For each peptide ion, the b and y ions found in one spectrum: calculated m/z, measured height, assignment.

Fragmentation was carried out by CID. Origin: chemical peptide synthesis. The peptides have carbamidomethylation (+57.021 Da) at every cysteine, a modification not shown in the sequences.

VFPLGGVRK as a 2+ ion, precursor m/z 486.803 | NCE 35
147.113 <0.01> [y1]
230.156 <0.01> [y4++]
247.144 <0.05> [b2]
258.666 <0.01> [y5++]
303.214 <0.01> [y2]
315.208 <0.01> [y6++]
344.197 <0.01> [b3]
363.735 <1.00> [y7++]
402.282 <0.01> [y3]
413.750 <0.01> [b8++]
437.269 <0.07> [y8++]
457.281 <0.01> [b4]
459.304 <0.02> [y4]
514.302 <0.01> [b5]
516.325 <0.11> [y5]
571.324 <0.01> [b6]
629.409 <0.03> [y6]
670.392 <0.01> [b7]
726.462 <0.27> [y7]
826.493 <0.01> [b8]
873.531 <0.01> [y8]

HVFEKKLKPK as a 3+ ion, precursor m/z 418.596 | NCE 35
147.113 <0.06> [y1]
237.135 <0.29> [b2]
243.176 <0.01> [y4++]
244.166 <0.12> [y2]
257.126 <0.04> [b4++]
307.223 <0.18> [y5++]
321.174 <0.03> [b5++]
371.271 <1.00> [y6++]
372.261 <0.12> [y3]
384.203 <0.07> [b3]
385.221 <0.29> [b6++]
435.792 <0.04> [y7++]
441.763 <0.10> [b7++]
485.345 <0.30> [y4]
505.811 <0.31> [b8++]
509.326 <0.28> [y8++]
513.246 <0.75> [b4]
554.337 <0.05> [b9++]
558.861 <0.16> [y9++]
613.440 <0.15> [y5]
641.341 <0.17> [b5]
741.535 <0.01> [y6]
769.436 <0.02> [b6]
870.577 <0.01> [y7]
882.520 <0.01> [b7]
1010.615 <0.01> [b8]

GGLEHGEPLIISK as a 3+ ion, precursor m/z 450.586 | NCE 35
147.113 <0.01> [y1]
174.118 <0.01> [y3++]
228.134 <0.03> [b3]
230.660 <0.05> [y4++]
234.145 <0.05> [y2]
247.622 <0.01> [b5++]
276.132 <0.01> [b6++]
287.202 <0.01> [y5++]
335.729 <1.00> [y6++]
340.654 <0.32> [b7++]
347.229 <0.25> [y3]
357.177 <0.02> [b4]
389.180 <0.18> [b8++]
400.250 <0.01> [y7++]
428.761 <0.04> [y8++]
445.722 <0.02> [b9++]
460.313 <0.31> [y4]
494.236 <0.03> [b5]
497.290 <0.05> [y9++]
502.264 <0.31> [b10++]
551.257 <0.02> [b6]
558.806 <0.03> [b11++]
561.811 <0.39> [y10++]
573.397 <0.08> [y5]
602.322 <0.01> [b12++]
618.353 <0.49> [y11++]
646.864 <0.03> [y12++]
670.450 <0.36> [y6]
680.300 <0.44> [b7]
777.353 <0.02> [b8]
799.492 <0.01> [y7]
856.514 <0.01> [y8]
890.437 <0.07> [b9]
1003.521 <0.01> [b10]

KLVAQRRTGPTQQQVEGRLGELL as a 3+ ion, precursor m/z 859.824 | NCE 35
242.186 <0.01> [b2]
245.186 <0.01> [y2]
270.679 <0.01> [b5++]
341.255 <0.02> [b3]
348.729 <0.01> [b6++]
374.229 <0.01> [y3]
379.232 <0.01> [y7++]
412.292 <0.03> [b4]
426.780 <0.07> [b7++]
431.250 <0.01> [y4]
477.304 <0.05> [b8++]
493.287 <0.01> [y9++]
505.815 <0.04> [b9++]
540.350 <0.03> [b5]
544.334 <0.03> [y5]
554.341 <0.04> [b10++]
557.317 <0.04> [y10++]
604.865 <0.06> [b11++]
621.346 <0.01> [y11++]
668.894 <0.12> [b12++]
685.375 <0.02> [y12++]
696.452 <0.13> [b6]
700.435 <0.10> [y6]
732.923 <0.11> [b13++]
735.899 <0.19> [y13++]
757.457 <0.83> [y7]
784.426 <0.40> [y14++]
796.953 <0.21> [b14++]
846.487 <0.27> [b15++]
852.553 <0.04> [b7]
863.460 <0.02> [y16++]
886.499 <0.23> [y8]
911.008 <1.00> [b16++]
939.519 <0.13> [b17++]
941.511 <0.18> [y17++]
953.600 <0.05> [b8]
985.568 <0.24> [y9]
1017.569 <0.03> [b18++]
1019.561 <0.03> [y18++]
1074.111 <0.01> [b19++]
1083.591 <0.03> [y19++]
1102.622 <0.04> [b20++]
1107.675 <0.02> [b10]
1113.626 <0.15> [y10]
1119.109 <0.04> [y20++]
1167.143 <0.02> [b21++]
1168.643 <0.03> [y21++]
1208.722 <0.03> [b11]
1223.686 <0.06> [b22++]
1241.685 <0.11> [y11]
1336.781 <0.01> [b12]
1369.743 <0.04> [y12]
1464.839 <0.01> [b13]
1470.791 <0.01> [y13]
1567.844 <0.02> [y14]
1592.898 <0.01> [b14]
1624.865 <0.05> [y15]
1725.913 <0.03> [y16]
1882.014 <0.01> [y17]

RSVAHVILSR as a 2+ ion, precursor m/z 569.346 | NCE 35
175.119 <0.24> [y1]
244.140 <0.12> [b2]
262.151 <0.13> [y2]
276.156 <0.31> [b5++]
294.197 <0.01> [y5++]
325.690 <0.64> [b6++]
343.209 <0.04> [b3]
362.727 <0.11> [y6++]
375.235 <0.12> [y3]
382.232 <0.59> [b7++]
398.245 <0.07> [y7++]
414.246 <0.18> [b4]
438.774 <0.19> [b8++]
447.780 <0.08> [y8++]
482.290 <0.20> [b9++]
488.319 <0.25> [y4]
491.296 <0.22> [y9++]
551.305 <1.00> [b5]
587.388 <0.23> [y5]
650.373 <0.43> [b6]
724.446 <0.29> [y6]
763.457 <0.55> [b7]
795.484 <0.26> [y7]
876.541 <0.34> [b8]
894.552 <0.48> [y8]
963.573 <0.58> [b9]
981.584 <0.89> [y9]

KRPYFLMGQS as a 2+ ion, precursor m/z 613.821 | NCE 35
234.108 <0.02> [y2]
285.203 <0.12> [b2]
291.130 <0.06> [y3]
382.256 <0.28> [b3]
403.240 <0.01> [b6++]
422.170 <0.07> [y4]
468.760 <0.06> [b7++]
497.271 <0.11> [b8++]
535.254 <0.07> [y5]
545.319 <0.08> [b4]
549.774 <0.03> [y9++]
561.300 <1.00> [b9++]
682.323 <0.03> [y6]
692.388 <0.15> [b5]
805.472 <0.29> [b6]
845.386 <0.02> [y7]
936.512 <0.41> [b7]
942.439 <0.26> [y8]
993.534 <0.14> [b8]
1098.540 <0.04> [y9]
1121.592 <0.01> [b9]